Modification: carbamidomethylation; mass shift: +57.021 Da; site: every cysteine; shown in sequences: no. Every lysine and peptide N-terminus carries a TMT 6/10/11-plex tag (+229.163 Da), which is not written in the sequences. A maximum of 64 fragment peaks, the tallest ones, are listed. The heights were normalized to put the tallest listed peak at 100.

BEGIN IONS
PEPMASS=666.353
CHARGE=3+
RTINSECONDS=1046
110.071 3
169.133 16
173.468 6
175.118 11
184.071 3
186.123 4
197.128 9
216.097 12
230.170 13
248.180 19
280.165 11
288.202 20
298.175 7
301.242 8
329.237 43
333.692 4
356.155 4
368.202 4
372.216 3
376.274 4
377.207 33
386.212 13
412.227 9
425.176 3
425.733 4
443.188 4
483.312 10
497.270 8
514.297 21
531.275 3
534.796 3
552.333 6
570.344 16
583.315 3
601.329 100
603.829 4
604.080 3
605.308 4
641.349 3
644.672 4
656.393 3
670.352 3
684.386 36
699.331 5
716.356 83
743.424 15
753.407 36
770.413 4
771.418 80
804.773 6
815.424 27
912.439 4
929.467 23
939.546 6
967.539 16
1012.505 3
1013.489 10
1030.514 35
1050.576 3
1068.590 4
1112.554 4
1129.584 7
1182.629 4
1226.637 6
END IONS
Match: VPGSNSPVTNVN[+0.9840]SPEIR
Reliability: firm
Competing matches: -
Modified residues: deamidation on N12 | Elemental formula: C82[13C]4H142N23[15N]O30 | Explained intensity: 83% | Backbone bonds with an ion: 14 of 16 | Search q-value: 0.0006 | Neutral mass: 1996.037 Da | Order not fixed by the main ion series: P2-G3, P14-E15
Peaks accounted for: 175.118: y1, 288.202: y2, 514.297: y4, 601.329: y5, 716.356: y6, 815.424: y7, 929.467: y8, 1030.514: y9, 1129.584: y10, 1226.637: y11, 329.237: b1, 483.312: b3, 570.344: b4, 684.386: b5, 771.418: b6, 967.539: b8, 1068.590: b9, 1182.629: b10, 497.270: y4-NH3, 583.315: y5-H2O, 699.331: y6-NH3, 912.439: y8-NH3, 1012.505: y9-H2O, 1013.489: y9-NH3, 1112.554: y10-NH3, 605.308: y11-NH3++, 552.333: b4-H2O, 753.407: b6-H2O, 1050.576: b9-H2O, 301.242: a1, 656.393: a5, 743.424: a6, 939.546: a8, 169.133: internal PV-CO, 197.128: internal PV, 216.097: internal TN, 280.165: internal PVT-H2O, 298.175: internal PVT, 356.155: internal PGSN, 443.188: internal PGSNS, 230.170: whole tag

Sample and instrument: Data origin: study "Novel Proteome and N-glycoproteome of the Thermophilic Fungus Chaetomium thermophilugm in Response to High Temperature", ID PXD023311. Source species: Thermochaetoides thermophila. Sample details: strain: CGMCC 3.17990; material: mycelium; medium: CCM medium; time: 3 days growth; temperature: 30, 50 and 55 °C mixed in one TMT set; fraction: 14. Proteins were digested with trypsin. Measured on Q Exactive Plus (HCD).